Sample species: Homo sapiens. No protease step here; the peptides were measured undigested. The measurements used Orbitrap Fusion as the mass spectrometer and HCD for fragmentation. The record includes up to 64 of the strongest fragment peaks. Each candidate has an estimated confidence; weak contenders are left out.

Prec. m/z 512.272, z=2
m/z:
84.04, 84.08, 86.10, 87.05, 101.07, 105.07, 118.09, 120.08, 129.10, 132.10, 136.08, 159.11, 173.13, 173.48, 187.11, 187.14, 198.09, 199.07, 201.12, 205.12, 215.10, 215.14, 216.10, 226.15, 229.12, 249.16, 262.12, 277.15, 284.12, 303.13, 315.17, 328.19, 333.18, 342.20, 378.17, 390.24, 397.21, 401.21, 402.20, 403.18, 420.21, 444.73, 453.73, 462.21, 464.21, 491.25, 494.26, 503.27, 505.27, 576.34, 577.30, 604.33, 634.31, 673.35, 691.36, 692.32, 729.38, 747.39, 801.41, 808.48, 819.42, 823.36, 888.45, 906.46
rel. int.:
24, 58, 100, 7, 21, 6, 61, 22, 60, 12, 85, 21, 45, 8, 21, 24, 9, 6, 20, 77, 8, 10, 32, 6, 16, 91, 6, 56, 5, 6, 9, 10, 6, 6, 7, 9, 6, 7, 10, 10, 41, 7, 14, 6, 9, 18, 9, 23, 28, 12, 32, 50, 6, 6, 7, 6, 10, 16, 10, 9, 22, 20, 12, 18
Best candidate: YIIDVSQSV
How sure: 99%
PTMs: none; Elemental formula: C46H74N10O16; Theoretical neutral mass: 1022.5284 Da; Intensity explained: 68%; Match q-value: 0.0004; Source protein: Serine/threonine-protein kinase RIO1 (RIOK1, Q9BRS2); Position in protein: 338-346; Measured neutral mass: 1022.529 Da
Fragment assignments: {"84.04": "Imm-Q-NH3", "86.10": "Imm-L/I", "101.07": "Imm-Q", "118.09": "y1", "136.08": "Imm-Y", "187.11": "y2-H2O", "198.09": "int. SQ-H2O", "201.12": "int. ID-CO", "205.12": "y2", "215.10": "int. DV", "216.10": "int. SQ", "229.12": "int. ID", "249.16": "a2", "277.15": "b2", "303.13": "int. SQS", "315.17": "y3-H2O", "328.19": "int. IDV", "333.18": "y3", "342.20": "int. IID", "390.24": "b3", "402.20": "y4-H2O", "403.18": "y4-NH3", "420.21": "y4", "503.27": "p-H2O++", "505.27": "b4", "576.34": "a5", "604.33": "b5", "634.31": "y6", "673.35": "b6-H2O", "691.36": "b6", "729.38": "y7-H2O", "747.39": "y7", "801.41": "b7-H2O", "819.42": "b7", "888.45": "b8-H2O", "906.46": "b8"}